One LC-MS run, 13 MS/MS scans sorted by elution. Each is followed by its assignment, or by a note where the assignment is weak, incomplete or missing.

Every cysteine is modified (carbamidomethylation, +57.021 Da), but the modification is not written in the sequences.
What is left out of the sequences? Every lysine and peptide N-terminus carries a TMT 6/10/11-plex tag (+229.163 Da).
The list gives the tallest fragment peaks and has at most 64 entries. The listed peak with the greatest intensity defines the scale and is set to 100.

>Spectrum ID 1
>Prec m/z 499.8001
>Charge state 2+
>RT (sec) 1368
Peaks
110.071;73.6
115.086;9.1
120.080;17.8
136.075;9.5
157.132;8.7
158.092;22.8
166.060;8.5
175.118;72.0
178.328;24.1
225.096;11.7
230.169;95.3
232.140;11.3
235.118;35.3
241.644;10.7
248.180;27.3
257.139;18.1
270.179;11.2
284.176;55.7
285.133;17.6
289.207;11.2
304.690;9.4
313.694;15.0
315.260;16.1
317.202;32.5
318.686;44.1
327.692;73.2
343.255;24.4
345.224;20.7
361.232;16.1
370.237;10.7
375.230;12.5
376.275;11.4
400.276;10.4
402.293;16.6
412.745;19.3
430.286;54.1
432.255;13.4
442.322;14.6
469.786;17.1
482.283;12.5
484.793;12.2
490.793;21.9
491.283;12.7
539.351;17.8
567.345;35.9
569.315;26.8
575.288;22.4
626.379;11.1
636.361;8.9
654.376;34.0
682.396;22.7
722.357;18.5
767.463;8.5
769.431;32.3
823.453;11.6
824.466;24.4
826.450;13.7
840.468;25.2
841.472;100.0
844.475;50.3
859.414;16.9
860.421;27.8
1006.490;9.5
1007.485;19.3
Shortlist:
1) SLHSLGR: almost certain
Mods: only the fixed ones | Monoisotopic mass: 997.5872 Da | Protein's organism: Homo sapiens
Fragment ions: 110.071 (H immonium); 158.092 (y1-17); 175.118 (y1); 225.096 (internal-HS); 230.169 (intact tag); 232.140 (y2); 289.207 (a1); 317.202 (b1); 318.686 (b4-18^2); 327.692 (b4^2); 345.224 (y3); 375.230 (b5-18^2); 402.293 (a2); 412.745 (b6^2); 430.286 (b2); 432.255 (y4); 490.793 (precursor-18^2); 491.283 (precursor-17^2); 539.351 (a3); 567.345 (b3); 569.315 (y5); 626.379 (a4); 636.361 (b4-18); 654.376 (b4); 682.396 (y6); 767.463 (b5)

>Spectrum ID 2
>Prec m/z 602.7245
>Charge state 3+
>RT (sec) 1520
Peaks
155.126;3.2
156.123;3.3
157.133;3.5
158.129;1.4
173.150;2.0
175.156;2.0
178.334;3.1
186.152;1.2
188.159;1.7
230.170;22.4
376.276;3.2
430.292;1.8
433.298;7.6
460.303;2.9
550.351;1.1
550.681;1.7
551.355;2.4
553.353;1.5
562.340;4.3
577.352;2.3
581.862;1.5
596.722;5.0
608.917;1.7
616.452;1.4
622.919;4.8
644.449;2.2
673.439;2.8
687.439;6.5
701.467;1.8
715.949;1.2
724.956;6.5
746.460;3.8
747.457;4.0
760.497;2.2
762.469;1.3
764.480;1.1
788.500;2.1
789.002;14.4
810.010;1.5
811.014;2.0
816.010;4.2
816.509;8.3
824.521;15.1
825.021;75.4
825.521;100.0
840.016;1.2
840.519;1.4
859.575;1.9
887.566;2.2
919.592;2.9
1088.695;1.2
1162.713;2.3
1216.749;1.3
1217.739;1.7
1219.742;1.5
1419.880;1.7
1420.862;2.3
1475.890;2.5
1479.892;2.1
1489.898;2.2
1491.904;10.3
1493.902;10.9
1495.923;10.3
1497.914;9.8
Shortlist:
1) GKGSVKEGK: highly likely
Mods: only the fixed ones | Monoisotopic mass: 1805.1546 Da | Protein's organism: Homo sapiens
Fragment ions: 230.170 (intact tag); 376.276 (y1); 433.298 (y2); 460.303 (y4^2); 553.353 (y6^2); 562.340 (y3); 581.862 (y7^2); 596.722 (precursor-18^3); 616.452 (a2); 622.919 (b6^2); 644.449 (b2); 687.439 (b7^2); 701.467 (b3); 715.949 (b8^2); 760.497 (y8^2); 788.500 (b4); 859.575 (a5); 887.566 (b5); 919.592 (y4); 1162.713 (y7)

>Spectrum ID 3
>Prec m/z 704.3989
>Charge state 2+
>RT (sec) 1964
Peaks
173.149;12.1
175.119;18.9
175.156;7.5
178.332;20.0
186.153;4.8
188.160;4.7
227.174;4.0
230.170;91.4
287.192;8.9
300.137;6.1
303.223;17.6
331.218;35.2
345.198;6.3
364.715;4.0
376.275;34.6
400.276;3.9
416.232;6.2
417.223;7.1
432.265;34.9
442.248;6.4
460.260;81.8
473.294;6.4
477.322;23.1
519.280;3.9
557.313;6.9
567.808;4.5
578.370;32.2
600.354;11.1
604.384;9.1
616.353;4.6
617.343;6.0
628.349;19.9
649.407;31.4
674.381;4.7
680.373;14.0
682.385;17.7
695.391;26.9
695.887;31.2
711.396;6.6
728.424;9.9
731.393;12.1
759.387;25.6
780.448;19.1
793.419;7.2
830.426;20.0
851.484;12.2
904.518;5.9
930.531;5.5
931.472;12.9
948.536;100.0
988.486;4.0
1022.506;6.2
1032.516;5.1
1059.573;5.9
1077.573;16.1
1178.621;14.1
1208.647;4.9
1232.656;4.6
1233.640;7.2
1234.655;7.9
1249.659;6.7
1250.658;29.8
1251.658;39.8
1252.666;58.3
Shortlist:
1) TEPAMATTK: almost certain
Mods: only the fixed ones | Monoisotopic mass: 1406.7845 Da | Protein's organism: Homo sapiens
Fragment ions: 230.170 (intact tag); 300.137 (internal-PAM); 303.223 (a1); 331.218 (b1); 376.275 (y1); 432.265 (a2); 442.248 (b2-18); 460.260 (b2); 477.322 (y2); 557.313 (b3); 578.370 (y3); 600.354 (a4); 628.349 (b4); 649.407 (y4); 695.391 (precursor-18^2); 695.887 (precursor-17^2); 731.393 (a5); 759.387 (b5); 780.448 (y5); 830.426 (b6); 851.484 (y6); 930.531 (y7-18); 931.472 (b7); 948.536 (y7); 1032.516 (b8); 1059.573 (y8-18); 1077.573 (y8)

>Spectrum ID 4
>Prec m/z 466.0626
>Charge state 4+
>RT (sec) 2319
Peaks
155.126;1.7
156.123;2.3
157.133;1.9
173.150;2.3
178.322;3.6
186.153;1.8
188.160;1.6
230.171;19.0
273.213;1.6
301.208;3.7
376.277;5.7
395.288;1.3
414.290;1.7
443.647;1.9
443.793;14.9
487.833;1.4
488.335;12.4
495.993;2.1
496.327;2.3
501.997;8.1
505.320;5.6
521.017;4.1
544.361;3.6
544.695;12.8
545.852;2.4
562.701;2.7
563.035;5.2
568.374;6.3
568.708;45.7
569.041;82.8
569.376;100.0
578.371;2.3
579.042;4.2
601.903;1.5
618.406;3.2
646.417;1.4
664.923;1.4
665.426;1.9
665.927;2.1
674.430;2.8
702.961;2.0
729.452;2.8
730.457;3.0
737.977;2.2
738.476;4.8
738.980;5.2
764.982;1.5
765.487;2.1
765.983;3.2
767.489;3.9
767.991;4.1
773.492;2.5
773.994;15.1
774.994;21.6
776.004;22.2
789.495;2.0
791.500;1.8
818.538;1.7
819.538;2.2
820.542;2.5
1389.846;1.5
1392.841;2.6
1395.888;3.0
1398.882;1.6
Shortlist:
1) ALKDKIEK: about even
2) AIKDKIEK: less likely
Fragment ions, taking the likeliest candidate: 230.171 (intact tag); 273.213 (a1); 301.208 (b1); 376.277 (y1); 414.290 (b2); 443.793 (b4^2); 488.335 (y4^2); 495.993 (b7^3); 496.327 (b7^3 M+1); 505.320 (y2); 521.017 (y7^3); 545.852 (y5^2); 618.406 (y3)

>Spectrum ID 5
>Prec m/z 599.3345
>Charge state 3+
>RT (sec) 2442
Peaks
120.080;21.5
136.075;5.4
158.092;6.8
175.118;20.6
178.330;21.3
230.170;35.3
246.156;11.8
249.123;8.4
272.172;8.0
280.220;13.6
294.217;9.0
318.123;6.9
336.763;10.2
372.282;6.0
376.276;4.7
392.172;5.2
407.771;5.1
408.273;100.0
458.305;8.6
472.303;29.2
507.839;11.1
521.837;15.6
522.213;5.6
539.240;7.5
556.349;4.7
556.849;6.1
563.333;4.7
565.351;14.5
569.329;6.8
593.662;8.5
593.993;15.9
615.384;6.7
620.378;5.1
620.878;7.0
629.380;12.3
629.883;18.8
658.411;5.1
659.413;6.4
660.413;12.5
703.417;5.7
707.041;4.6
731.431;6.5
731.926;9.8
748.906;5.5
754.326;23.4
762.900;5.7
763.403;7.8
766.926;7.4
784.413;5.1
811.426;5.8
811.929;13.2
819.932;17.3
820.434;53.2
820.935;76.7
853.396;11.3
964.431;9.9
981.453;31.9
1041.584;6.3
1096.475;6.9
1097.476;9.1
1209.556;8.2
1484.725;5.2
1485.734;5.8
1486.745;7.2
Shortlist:
1) KLDQVSQFGCR: almost certain
Mods: only the fixed ones | Monoisotopic mass: 1794.9816 Da | Protein's organism: Homo sapiens
Fragment ions: 120.080 (F immonium); 158.092 (y1-17); 175.118 (y1); 230.170 (intact tag); 294.217 (b1^2); 318.123 (y2-17); 392.172 (y3); 408.273 (b3^2); 472.303 (b4^2); 521.837 (b5^2); 522.213 (y4-17); 539.240 (y4); 556.349 (b6-18^2); 556.849 (b6-18^2 M+1); 565.351 (b6^2); 593.662 (precursor-17^3); 593.993 (precursor-17^3 M+1); 620.378 (b7-18^2); 620.878 (b7-18^2 M+1); 629.380 (b7^2); 629.883 (b7^2 M+1); 731.431 (b9^2); 754.326 (y6); 853.396 (y7); 964.431 (y8-17); 981.453 (y8); 1096.475 (y9); 1097.476 (y9 M+1); 1209.556 (y10)

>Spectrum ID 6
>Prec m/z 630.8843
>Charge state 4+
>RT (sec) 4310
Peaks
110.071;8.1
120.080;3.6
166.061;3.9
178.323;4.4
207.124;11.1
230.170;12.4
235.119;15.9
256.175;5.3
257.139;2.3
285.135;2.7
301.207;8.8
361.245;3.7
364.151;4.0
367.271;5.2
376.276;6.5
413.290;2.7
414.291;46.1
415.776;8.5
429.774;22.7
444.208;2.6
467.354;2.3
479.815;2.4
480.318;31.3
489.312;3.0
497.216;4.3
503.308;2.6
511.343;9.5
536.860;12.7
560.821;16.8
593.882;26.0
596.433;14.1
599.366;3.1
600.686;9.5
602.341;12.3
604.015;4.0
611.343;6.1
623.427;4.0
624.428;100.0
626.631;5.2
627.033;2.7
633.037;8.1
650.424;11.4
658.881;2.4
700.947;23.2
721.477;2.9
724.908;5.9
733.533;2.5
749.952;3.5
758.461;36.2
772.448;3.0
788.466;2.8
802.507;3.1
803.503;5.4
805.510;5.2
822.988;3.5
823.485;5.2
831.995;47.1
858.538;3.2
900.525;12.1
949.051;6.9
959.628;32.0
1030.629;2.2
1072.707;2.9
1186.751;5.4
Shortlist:
1) ALPLPHFDTINLPEKK: almost certain
Mods: only the fixed ones | Monoisotopic mass: 2519.5084 Da | Protein's organism: Homo sapiens
Fragment ions: 110.071 (H immonium); 120.080 (F immonium); 207.124 (internal-PH-28); 230.170 (intact tag); 235.119 (internal-PH); 257.139 (internal-HF-28); 285.135 (internal-HF); 301.207 (b1); 364.151 (internal-FDT); 367.271 (y2^2); 376.276 (y1); 414.291 (b2); 429.774 (b6^2); 444.208 (internal-DTIN); 480.318 (y4^2); 497.216 (internal-PHFD); 503.308 (b7^2); 511.343 (b3); 536.860 (y5^2); 560.821 (b8^2); 593.882 (y6^2); 596.433 (a4); 600.686 (y11^3); 602.341 (b9-18^2); 611.343 (b9^2); 624.428 (b4); 626.631 (precursor-17^4); 633.037 (y12^3); 650.424 (y7^2); 658.881 (b10-18^2); 700.947 (y8^2); 721.477 (b5); 724.908 (b11^2); 733.533 (y2); 749.952 (y9-17^2); 758.461 (y9^2); 772.448 (b12-18^2); 822.988 (y10-18^2); 823.485 (y10-17^2); 831.995 (y10^2); 858.538 (b6); 900.525 (y11^2); 949.051 (y12^2); 959.628 (y4); 1072.707 (y5); 1186.751 (y6)

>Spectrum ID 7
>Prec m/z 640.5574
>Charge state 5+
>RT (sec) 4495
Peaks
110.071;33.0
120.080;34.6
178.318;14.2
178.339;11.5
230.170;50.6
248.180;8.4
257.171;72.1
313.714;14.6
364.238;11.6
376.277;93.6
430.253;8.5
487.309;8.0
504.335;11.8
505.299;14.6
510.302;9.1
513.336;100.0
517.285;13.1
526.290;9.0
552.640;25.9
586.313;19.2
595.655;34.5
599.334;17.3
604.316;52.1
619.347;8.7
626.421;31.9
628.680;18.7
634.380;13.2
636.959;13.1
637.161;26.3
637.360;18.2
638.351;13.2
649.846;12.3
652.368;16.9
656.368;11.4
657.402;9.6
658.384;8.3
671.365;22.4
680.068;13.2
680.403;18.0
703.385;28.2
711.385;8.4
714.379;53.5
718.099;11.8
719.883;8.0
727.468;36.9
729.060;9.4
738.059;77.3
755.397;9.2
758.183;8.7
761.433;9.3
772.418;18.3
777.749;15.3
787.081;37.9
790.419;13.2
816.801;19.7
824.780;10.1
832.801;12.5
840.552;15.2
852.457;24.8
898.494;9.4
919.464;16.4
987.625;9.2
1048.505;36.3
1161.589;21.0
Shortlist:
1) EASSVSEELHKEVQEAFLTLHK: almost certain
Mods: only the fixed ones | Monoisotopic mass: 3197.7541 Da | Protein's organism: Homo sapiens
Fragment ions: 110.071 (H immonium); 120.080 (F immonium); 230.170 (intact tag); 257.171 (y2^2); 313.714 (y3^2); 364.238 (y4^2); 376.277 (y1); 430.253 (b2); 487.309 (internal-KE); 513.336 (y2); 517.285 (b3); 552.640 (b11^3); 595.655 (b12^3); 604.316 (b4); 626.421 (y3); 628.680 (b13^3); 634.380 (y12^3); 636.959 (precursor-18^5); 637.161 (precursor-17^5); 637.360 (precursor-17^5 M+1); 658.384 (y9^2); 671.365 (b14^3); 680.068 (y13^3); 680.403 (y13^3 M+1); 703.385 (b5); 714.379 (b15^3); 727.468 (y4); 738.059 (b16^3); 787.081 (b17^3); 790.419 (b6); 824.780 (b18^3); 832.801 (y17^3); 840.552 (y5); 919.464 (b7); 987.625 (y6); 1048.505 (b8); 1161.589 (b9)

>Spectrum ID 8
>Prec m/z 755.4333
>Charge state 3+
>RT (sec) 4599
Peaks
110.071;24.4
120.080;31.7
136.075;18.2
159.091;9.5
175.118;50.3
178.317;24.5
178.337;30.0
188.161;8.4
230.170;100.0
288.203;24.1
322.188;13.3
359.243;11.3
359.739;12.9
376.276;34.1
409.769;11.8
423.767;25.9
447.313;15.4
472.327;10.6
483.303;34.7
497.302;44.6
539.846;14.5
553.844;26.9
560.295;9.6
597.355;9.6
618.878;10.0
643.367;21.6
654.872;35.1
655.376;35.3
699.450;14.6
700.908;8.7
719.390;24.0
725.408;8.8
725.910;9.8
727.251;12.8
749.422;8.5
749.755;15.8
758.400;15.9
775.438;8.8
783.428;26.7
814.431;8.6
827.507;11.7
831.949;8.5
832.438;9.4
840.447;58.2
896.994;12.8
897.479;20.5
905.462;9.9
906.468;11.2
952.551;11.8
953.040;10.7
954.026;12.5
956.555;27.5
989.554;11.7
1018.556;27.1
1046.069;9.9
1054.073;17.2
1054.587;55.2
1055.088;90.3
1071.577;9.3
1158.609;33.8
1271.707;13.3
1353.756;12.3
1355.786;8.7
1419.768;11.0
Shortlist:
1) MKQFLSDEQNILALR: almost certain
Mods: only the fixed ones | Monoisotopic mass: 2263.2764 Da | Protein's organism: Homo sapiens
Fragment ions: 120.080 (F immonium); 175.118 (y1); 230.170 (intact tag); 288.203 (y2); 359.243 (y3); 359.739 (b2^2); 423.767 (b3^2); 472.327 (y4); 497.302 (b4^2); 553.844 (b5^2); 597.355 (b6^2); 654.872 (b7^2); 655.376 (b7^2 M+1); 699.450 (y6); 719.390 (b8^2); 749.422 (precursor-18^3); 749.755 (precursor-17^3); 783.428 (b9^2); 827.507 (y7); 840.447 (b10^2); 896.994 (b11^2); 952.551 (y14^2); 956.555 (y8); 1071.577 (y9); 1158.609 (y10); 1271.707 (y11); 1419.768 (b8-18)

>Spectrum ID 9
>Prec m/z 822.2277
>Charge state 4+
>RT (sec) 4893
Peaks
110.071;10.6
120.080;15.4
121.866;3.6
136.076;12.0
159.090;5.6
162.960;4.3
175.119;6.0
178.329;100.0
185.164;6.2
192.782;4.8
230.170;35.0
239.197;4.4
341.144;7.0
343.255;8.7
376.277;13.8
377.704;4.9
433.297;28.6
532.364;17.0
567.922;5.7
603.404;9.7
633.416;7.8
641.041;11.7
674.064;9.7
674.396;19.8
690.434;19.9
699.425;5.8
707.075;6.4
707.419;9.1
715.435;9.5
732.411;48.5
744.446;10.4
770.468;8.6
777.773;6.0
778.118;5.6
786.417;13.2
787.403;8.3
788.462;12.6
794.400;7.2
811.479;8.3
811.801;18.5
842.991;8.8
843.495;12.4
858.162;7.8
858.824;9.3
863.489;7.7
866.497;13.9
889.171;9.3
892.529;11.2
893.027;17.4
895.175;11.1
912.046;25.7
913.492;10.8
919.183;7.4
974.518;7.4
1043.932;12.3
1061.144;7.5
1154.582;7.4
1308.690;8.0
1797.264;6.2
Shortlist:
1) LINEYKEDPKLLSMAYSAVGK: almost certain
Mods: only the fixed ones | Monoisotopic mass: 3284.8866 Da | Protein's organism: Homo sapiens
Fragment ions: 136.076 (Y immonium); 230.170 (intact tag); 343.255 (b1); 376.277 (y1); 433.297 (y2); 532.364 (y3); 603.404 (y4); 690.434 (y5); 699.425 (b4); 715.435 (b12^3); 732.411 (b8^2); 744.446 (b13^3); 811.801 (b15^3); 895.175 (b17^3); 912.046 (y13^2)

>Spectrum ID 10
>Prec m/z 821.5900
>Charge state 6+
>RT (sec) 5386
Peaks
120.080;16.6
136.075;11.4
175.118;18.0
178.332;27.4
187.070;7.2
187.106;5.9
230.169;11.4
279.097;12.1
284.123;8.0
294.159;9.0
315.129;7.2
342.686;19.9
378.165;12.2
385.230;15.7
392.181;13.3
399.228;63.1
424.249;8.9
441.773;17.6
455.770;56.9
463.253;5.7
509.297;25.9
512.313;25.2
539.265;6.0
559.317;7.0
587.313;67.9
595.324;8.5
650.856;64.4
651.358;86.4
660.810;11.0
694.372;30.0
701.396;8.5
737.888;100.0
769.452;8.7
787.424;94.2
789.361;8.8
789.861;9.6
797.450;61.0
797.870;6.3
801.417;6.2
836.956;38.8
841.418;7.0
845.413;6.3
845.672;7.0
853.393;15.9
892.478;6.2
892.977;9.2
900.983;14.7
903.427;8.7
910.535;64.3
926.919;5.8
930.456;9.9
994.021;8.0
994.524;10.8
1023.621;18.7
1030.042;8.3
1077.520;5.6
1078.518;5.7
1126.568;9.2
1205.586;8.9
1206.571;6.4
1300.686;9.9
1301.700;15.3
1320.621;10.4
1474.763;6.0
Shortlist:
1) HGYPLIIYDVFPDACKEFQDAGEQVVSSPADVAEKADR: highly likely
Mods: only the fixed ones | Monoisotopic mass: 4923.4998 Da | Protein's organism: Homo sapiens
Fragment ions: 120.080 (F immonium); 136.075 (Y immonium); 175.118 (y1); 187.070 (internal-DA); 187.106 (internal-VS); 230.169 (intact tag); 279.097 (internal-YD); 284.123 (internal-PDA); 294.159 (b3^2); 315.129 (internal-QDA); 342.686 (b4^2); 378.165 (internal-YDV); 392.181 (internal-IYD); 399.228 (b5^2); 424.249 (b2); 455.770 (b6^2); 463.253 (y11^3); 509.297 (y7^2); 512.313 (b7^2); 559.317 (a3); 587.313 (b3); 650.856 (y10^2); 651.358 (b9^2); 694.372 (y11^2); 737.888 (y12^2); 769.452 (a5); 787.424 (y13^2); 797.450 (b5); 801.417 (internal-PDACK); 836.956 (y14^2); 892.478 (y15-17^2); 892.977 (y15-17^2 M+1); 900.983 (y15^2); 910.535 (b6); 930.456 (internal-PDACKE); 994.021 (y17^2); 994.524 (y17^2 M+1); 1023.621 (b7); 1126.568 (y27^3); 1301.700 (b9); 1474.763 (y12)

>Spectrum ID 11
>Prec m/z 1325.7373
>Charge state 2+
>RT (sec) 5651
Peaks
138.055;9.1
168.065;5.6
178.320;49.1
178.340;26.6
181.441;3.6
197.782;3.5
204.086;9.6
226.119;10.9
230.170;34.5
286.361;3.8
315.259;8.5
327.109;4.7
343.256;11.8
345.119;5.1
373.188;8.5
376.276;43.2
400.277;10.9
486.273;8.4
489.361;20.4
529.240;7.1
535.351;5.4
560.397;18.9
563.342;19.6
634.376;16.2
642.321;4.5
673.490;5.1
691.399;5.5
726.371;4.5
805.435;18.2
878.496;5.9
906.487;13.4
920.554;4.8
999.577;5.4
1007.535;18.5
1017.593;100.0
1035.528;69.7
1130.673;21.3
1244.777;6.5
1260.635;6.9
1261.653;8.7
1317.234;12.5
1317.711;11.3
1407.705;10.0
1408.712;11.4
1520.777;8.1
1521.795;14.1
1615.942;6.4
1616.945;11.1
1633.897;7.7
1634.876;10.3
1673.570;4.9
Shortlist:
1) LGYAGNTEPQFIIPSCIAIK: almost certain
Mods: only the fixed ones | Monoisotopic mass: 2649.4606 Da | Protein's organism: Homo sapiens
Fragment ions: 226.119 (internal-PQ); 230.170 (intact tag); 315.259 (a1); 343.256 (b1); 373.188 (internal-PQF); 376.276 (y1); 400.277 (b2); 486.273 (internal-PQFI); 489.361 (y2); 529.240 (internal-PSCIA); 535.351 (a3); 560.397 (y3); 563.342 (b3); 634.376 (b4); 673.490 (y4); 691.399 (b5); 805.435 (b6); 878.496 (a7); 906.487 (b7); 920.554 (y6); 999.577 (y7-18); 1007.535 (a8); 1017.593 (y7); 1035.528 (b8); 1130.673 (y8); 1260.635 (b10); 1317.234 (precursor-17^2); 1407.705 (b11); 1408.712 (b11 M+1); 1520.777 (b12); 1615.942 (y12); 1616.945 (y12 M+1); 1633.897 (b13)

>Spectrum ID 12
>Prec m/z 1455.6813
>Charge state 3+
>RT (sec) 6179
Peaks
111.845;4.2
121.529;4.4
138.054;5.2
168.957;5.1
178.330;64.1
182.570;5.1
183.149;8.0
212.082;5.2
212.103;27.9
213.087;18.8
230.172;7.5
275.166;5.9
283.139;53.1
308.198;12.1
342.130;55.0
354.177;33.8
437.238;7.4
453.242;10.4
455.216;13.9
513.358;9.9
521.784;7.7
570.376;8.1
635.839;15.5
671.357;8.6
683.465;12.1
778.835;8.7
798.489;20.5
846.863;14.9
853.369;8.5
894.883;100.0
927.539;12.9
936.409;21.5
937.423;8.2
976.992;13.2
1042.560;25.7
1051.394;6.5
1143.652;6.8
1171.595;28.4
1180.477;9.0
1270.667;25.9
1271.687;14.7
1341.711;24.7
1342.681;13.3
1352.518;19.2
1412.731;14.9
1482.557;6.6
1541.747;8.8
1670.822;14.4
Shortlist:
1) LGLGIDEDEVAAEEPNAAVPDEIPPLEGDEDASRMEEVD: highly likely
Mods: only the fixed ones | Monoisotopic mass: 4364.0216 Da | Protein's organism: Homo sapiens
Fragment ions: 212.103 (internal-PN); 213.087 (internal-PD); 230.172 (intact tag); 283.139 (internal-PNA); 308.198 (internal-IPP); 342.130 (internal-PDE); 354.177 (internal-PNAA); 437.238 (internal-EIPP); 453.242 (internal-PNAAV); 513.358 (b3); 570.376 (b4); 683.465 (b5); 798.489 (b6); 894.883 (y16^2); 927.539 (b7); 936.409 (y8); 1042.560 (b8); 1171.595 (b9); 1180.477 (y10); 1270.667 (b10); 1341.711 (b11); 1352.518 (y12); 1412.731 (b12); 1670.822 (b14)

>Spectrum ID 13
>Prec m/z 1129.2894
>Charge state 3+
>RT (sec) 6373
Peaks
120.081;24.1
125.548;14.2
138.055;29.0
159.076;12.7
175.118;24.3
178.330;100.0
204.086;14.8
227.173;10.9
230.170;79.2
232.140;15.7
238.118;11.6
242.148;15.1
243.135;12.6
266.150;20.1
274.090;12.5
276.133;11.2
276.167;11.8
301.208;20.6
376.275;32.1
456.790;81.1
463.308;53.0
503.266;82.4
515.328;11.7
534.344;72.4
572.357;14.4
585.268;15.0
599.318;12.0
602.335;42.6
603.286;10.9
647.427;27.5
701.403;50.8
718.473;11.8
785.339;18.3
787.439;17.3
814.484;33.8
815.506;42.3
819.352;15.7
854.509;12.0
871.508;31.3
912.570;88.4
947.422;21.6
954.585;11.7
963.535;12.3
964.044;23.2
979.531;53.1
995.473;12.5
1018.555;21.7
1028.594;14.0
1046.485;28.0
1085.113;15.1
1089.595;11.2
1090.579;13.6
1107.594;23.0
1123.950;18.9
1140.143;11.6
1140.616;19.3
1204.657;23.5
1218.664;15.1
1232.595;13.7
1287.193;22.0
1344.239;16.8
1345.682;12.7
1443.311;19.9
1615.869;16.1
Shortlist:
1) ASDVVLGFAELEGYLQKQPYFGAVIGR: almost certain
Mods: only the fixed ones | Monoisotopic mass: 3384.8488 Da | Protein's organism: Homo sapiens
Fragment ions: 120.081 (F immonium); 175.118 (y1); 230.170 (intact tag); 232.140 (y2); 276.133 (internal-GFA); 301.208 (b1); 503.266 (b3); 515.328 (y5); 572.357 (y6); 602.335 (b4); 701.403 (b5); 814.484 (b6); 871.508 (b7); 963.535 (y15^2); 964.044 (y15^2 M+1); 979.531 (y9); 1089.595 (b9); 1090.579 (y10-17); 1107.594 (y10); 1140.143 (b17^2); 1140.616 (y18-17^2); 1218.664 (b10)

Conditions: Organism: Homo sapiens. The study tests whether reduced nicotinamide mononucleotide (NMNH) raises NAD+ and NADH more strongly than NMN and how it affects glycolysis, the TCA cycle and cell growth. Proteomics of human cultured cells treated with NMNH or control used TMT sixplex labelling, so each run holds a mix of conditions, apparently split into HPLC fractions. The sample: material: cultured cells. Cleaved with trypsin. Setup: Orbitrap Fusion Lumos, HCD.